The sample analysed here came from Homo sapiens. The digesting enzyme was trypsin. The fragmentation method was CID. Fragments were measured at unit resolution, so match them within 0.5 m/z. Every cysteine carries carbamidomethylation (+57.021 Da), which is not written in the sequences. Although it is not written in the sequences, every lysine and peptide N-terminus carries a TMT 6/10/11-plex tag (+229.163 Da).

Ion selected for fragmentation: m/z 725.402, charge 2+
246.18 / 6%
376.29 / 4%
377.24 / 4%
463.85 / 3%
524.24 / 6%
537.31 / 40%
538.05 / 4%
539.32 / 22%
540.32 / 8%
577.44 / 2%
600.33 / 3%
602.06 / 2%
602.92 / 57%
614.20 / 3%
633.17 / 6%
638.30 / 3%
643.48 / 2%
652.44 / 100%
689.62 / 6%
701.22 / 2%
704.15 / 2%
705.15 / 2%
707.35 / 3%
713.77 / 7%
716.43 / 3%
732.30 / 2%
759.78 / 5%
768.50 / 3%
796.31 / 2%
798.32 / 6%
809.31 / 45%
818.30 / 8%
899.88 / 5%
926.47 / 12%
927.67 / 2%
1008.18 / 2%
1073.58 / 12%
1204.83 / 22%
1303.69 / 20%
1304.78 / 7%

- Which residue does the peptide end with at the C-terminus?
  Glutamine (Q)

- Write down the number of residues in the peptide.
  Number of residues: 11.

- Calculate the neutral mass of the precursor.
  Take the m/z, subtract 1.00728, multiply what remains by 2, and you get 1448.789 Da.

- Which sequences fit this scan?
  IVGDLAQFMVQ 99%

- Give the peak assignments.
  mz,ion
246.18,y2
377.24,y3
524.24,y4
652.44,y5
614.20,b4
798.32,b6
926.47,b7
1073.58,b8
1204.83,b9
1303.69,b10
818.30,y7-H2O
716.43,precursor-H2O^2
927.67,b7 13C
1304.78,b10 13C

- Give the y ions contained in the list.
  y2, y3, y4 and y5.

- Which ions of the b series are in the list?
  b4, b6, b7, b8, b9 and b10.

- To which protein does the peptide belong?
  Pyruvate carboxylase, mitochondrial (PC, P11498), residues 913 to 923.

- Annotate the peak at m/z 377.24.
  That's y3 at m/z 377.24, in other words the last 3 residues (MVQ), charge 1+.